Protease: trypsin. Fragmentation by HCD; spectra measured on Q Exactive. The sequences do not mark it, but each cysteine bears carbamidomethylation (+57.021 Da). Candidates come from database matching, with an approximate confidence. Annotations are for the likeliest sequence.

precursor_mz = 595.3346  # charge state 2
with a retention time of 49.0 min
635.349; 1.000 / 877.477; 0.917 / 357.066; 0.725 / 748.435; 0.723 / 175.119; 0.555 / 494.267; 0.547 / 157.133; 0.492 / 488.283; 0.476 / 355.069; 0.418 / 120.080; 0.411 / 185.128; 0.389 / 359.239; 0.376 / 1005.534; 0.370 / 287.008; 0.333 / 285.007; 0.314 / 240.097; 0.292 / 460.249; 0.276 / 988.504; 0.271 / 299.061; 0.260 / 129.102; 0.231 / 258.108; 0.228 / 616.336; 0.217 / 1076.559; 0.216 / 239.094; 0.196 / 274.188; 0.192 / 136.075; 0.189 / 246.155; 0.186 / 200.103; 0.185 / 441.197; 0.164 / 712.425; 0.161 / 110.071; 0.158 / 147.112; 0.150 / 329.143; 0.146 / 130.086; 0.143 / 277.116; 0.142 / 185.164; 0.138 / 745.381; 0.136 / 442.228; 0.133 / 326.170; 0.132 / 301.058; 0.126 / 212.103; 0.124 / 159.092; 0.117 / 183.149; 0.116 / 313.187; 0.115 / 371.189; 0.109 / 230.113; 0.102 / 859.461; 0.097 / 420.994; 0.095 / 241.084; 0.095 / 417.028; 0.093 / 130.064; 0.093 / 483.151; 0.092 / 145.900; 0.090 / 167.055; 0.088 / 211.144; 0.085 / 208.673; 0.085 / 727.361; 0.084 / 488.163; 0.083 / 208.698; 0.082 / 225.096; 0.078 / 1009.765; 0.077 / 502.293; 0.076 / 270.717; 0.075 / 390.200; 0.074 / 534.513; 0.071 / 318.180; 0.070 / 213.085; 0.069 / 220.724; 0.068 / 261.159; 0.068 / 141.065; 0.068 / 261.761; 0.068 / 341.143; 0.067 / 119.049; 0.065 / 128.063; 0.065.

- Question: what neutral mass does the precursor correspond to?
  With 1.00728 as the proton mass, (m/z − 1.00728) × 2 = 1188.655 Da.

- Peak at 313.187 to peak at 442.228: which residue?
  The separation is 129.041, consistent with glutamate (E) at residue mass 129.043.

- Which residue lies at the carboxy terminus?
  Arginine, R.

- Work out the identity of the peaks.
  175.119: y1; 246.155: y2; 359.239: y3; 488.283: y4; 635.349: y5; 318.180: y5^2; 748.435: y6; 877.477: y7; 1005.534: y8; 185.128: b2; 313.187: b3; 442.228: b4; 859.461: y7-H2O; 988.504: y8-NH3; 494.267: y8-H2O^2; 157.133: a2; 200.103: internal AQ; 230.113: internal QE-CO; 240.097: internal QE-H2O; 258.108: internal QE; 261.159: internal LF; 277.116: internal FE; 329.143: internal AQE; 371.189: internal QEL; 390.200: internal ELF; 120.080: imm(F)

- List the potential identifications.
  LAQELFELAR (confident)

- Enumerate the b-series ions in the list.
  b2, b3 and b4.